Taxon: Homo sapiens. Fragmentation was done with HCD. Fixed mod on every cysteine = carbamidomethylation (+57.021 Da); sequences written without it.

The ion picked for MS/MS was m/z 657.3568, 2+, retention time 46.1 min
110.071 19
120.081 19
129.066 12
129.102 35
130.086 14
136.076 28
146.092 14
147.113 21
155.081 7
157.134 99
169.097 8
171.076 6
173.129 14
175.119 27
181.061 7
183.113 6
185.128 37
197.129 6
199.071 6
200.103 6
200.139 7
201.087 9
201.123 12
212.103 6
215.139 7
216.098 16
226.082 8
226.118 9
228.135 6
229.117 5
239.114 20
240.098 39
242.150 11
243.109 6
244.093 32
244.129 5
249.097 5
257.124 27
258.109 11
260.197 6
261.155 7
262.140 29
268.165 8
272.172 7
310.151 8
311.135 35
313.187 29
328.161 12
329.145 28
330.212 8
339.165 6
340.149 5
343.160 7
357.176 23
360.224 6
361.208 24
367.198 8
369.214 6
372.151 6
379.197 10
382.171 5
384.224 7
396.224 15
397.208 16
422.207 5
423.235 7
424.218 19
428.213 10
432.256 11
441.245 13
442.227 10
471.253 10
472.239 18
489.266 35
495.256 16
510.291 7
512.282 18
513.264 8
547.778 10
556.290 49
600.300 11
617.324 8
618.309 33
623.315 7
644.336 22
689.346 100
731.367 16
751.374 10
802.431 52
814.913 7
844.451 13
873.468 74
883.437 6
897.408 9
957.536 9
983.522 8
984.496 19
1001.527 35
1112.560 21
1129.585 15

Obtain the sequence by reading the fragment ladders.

A neutral mass of 1312.699 Da follows from the precursor at m/z 657.3568 with charge 2+.

Stepping through the y ions from the C-terminus, beginning from water plus a proton (19.018):
y1 147.113: +128.095 = K
y2 262.140: +115.027 = D
y3 361.208: +99.068 = V
y4 489.266: +128.058 = Q
y5 618.309: +129.043 = E
y6 689.346: +71.037 = A
y7 802.431: +113.085 = L/I
y8 873.468: +71.037 = A
y9 1001.527: +128.059 = Q
y10 1129.585: +128.058 = Q
Delta mass, final y ion to intact peptide (MH+): 184.12 = maybe A + L/I; order not shown

The b ions, taken from the N-terminus, build up from a proton (1.007):
b2 185.128: +184.121 = maybe A + L/I; order not shown
b3 313.187: +128.059 = Q
b4 441.245: +128.058 = Q
b5 512.282: +71.037 = A

Together the steps give <gap 184.121>QQALAEQVDK, with each open stretch written as its mass. Any L could be I.

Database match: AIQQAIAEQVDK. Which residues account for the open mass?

184.121 Da is AI, whose residues add up to 184.121.
The whole peptide comes to 1312.699 Da, against 1312.699 measured.

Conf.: near certain, 99%
Peak labels: y1-H2O (129.102), y1-NH3 (130.086), y1 (147.113), a2 (157.134), b2 (185.128), internal QA (200.103), internal QV-CO (200.139), internal AE (201.087), internal QV (228.135), internal EQ-H2O (240.098), internal IQ (242.150), y2-H2O (244.129), internal QQ (257.124), internal EQ (258.109), y2 (262.140), internal AEQ-H2O (311.135), b3 (313.187), internal QQA (328.161), internal AEQ (329.145), internal EQV-H2O (339.165), internal QVD (343.160), internal EQV (357.176), y3 (361.208), internal QAIA (384.224), b4-H2O (423.235), b4-NH3 (424.218), internal AEQV (428.213), b4 (441.245), internal IAEQ (442.227), y4-H2O (471.253), y4-NH3 (472.239), y4 (489.266), b5-NH3 (495.256), b5 (512.282), y10-H2O²⁺ (556.290), y5-H2O (600.300), y5 (618.309), y6 (689.346), y7 (802.431), y8 (873.468), y9-H2O (983.522), y9-NH3 (984.496), y9 (1001.527), y10-NH3 (1112.560), y10 (1129.585)